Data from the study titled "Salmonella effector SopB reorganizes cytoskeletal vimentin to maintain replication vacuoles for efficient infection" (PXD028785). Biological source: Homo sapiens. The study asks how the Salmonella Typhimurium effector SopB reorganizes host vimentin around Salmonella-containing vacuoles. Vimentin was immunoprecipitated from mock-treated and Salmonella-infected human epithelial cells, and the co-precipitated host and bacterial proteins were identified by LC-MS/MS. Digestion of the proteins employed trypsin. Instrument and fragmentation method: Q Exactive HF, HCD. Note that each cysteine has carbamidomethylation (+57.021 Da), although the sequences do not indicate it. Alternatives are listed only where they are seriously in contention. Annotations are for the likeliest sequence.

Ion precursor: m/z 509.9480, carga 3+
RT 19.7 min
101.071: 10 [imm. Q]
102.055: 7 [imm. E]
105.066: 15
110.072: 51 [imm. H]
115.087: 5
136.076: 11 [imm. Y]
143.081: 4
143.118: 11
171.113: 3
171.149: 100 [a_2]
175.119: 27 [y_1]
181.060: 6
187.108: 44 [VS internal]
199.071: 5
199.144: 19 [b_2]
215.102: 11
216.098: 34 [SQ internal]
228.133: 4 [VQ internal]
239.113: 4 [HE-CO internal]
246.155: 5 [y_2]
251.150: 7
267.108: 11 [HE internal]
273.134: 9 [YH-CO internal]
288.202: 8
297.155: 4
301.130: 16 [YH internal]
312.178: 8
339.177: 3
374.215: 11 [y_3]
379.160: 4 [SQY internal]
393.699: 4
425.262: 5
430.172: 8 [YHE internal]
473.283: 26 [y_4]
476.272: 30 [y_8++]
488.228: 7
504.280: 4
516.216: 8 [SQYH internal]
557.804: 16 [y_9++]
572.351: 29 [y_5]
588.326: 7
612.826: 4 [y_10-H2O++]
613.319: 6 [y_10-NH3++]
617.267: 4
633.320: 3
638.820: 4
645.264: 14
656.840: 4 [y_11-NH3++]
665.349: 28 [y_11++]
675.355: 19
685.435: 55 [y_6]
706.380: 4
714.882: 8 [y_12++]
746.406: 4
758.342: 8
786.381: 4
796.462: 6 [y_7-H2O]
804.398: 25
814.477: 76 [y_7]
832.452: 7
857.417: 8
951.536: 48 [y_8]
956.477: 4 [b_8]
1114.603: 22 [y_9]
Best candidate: VVSQYHELVVQAR
Posterior probability: 0.99
Could also be: none in contention
PTMs: none
Explained intensity: 77%
Cleavages seen: 11 of 12
Source protein: MICOS complex subunit MIC60 (IMMT, Q16891)
Residues: 354-366